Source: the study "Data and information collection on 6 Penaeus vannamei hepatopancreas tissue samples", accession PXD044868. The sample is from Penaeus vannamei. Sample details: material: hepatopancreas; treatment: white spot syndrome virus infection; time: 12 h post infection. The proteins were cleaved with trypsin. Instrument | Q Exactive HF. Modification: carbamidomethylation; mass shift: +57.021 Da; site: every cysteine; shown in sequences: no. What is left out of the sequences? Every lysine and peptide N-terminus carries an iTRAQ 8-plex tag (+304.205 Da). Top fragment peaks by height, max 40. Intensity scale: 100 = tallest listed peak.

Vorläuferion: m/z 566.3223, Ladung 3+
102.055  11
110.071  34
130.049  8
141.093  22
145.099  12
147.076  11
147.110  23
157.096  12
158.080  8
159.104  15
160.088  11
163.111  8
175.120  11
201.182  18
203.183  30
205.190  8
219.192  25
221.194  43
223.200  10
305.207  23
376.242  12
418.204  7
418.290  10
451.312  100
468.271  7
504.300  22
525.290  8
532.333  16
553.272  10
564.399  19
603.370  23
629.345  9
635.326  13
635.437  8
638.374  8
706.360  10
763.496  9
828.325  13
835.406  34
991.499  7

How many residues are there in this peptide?
11 residues in total.

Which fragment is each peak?
451.312 y(1)+ +K, 564.399 y(2)+ +I, 635.437 y(3)+ +A, 763.496 y(5)+ +GA, 635.326 b(3)+ +SNE, 706.360 b(4)+ +A, 835.406 b(5)+ +E, 991.499 b(7)+ +VG, 102.055 imm. E

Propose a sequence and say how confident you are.
  SNEAEVGAAIK (confidence 0.99)

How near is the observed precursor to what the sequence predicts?
We calculate m/z 566.3278, so the error is -9.8 ppm.

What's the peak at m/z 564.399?
At m/z 564.399 the ion is y(2)+, which denotes the last 2 residues (IK), charge 1+.

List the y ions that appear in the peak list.
y1, y2, y3 and y5.